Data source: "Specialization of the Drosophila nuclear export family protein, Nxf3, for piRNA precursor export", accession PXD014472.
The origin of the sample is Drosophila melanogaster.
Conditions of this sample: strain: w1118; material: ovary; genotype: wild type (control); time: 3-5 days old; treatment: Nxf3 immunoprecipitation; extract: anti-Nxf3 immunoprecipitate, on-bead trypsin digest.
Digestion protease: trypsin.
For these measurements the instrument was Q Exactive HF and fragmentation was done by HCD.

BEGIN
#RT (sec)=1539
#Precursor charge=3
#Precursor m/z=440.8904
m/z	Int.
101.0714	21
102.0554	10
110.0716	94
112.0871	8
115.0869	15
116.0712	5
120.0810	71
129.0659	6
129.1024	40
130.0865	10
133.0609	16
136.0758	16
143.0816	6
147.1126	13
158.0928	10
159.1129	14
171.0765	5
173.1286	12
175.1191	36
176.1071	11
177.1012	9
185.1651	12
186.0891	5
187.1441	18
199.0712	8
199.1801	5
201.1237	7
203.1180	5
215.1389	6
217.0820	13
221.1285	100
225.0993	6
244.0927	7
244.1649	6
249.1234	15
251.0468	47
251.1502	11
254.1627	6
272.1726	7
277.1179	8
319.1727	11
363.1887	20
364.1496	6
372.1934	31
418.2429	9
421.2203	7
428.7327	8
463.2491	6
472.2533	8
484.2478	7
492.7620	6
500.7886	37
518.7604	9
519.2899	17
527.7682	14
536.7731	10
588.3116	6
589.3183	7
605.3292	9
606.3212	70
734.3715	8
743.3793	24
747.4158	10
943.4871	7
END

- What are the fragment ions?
  221.1285: a2, 110.0716: immonium H, 120.0810: immonium F, 606.3212: y6, 175.1191: y1, 372.1934: y7^2, 743.3793: y7, 363.1887: y7-H2O^2, 519.2899: y5, 249.1234: b2, 527.7682: y10-H2O^2, 217.0820: int(ES), 173.1286: int(SL-CO), 319.1727: y3, 251.1502: int(LH), 536.7731: y10^2, 102.0554: immonium E, 158.0928: y1-NH3, 418.2429: y4, 428.7327: y8^2, 199.0712: int(ES-H2O), 112.0871: immonium R-NH3, 277.1179: int(FE), 472.2533: y9^2, 201.1237: int(SL), 225.0993: int(HS), 463.2491: y9-H2O^2, 588.3116: y6-H2O, 364.1496: int(FES)

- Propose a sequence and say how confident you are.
  TFESLHSTVGSR
Certainty: 99%
Alternative assignments: n/a